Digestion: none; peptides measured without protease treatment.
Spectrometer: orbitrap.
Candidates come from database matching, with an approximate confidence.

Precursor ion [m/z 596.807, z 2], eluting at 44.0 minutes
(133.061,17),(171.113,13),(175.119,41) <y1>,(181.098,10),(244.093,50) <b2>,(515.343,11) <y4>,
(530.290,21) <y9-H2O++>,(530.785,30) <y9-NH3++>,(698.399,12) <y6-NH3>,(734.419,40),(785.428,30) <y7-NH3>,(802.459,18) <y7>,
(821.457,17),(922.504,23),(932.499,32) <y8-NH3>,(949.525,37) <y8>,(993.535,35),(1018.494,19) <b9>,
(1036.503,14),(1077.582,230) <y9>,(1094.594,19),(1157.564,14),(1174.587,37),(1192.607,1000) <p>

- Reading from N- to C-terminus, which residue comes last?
  Arginine [R].

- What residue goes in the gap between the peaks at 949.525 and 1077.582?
  The gap is 128.057, which matches glutamine (Q), residue mass 128.059.

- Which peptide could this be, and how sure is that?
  {"DQFSAEIARR": "99%"}

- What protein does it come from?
  Guanine nucleotide exchange factor DBS (MCF2L, O15068), residues 441 to 450.

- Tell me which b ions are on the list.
  b2 and b9.

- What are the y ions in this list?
  y1, y4, y7, y8 and y9.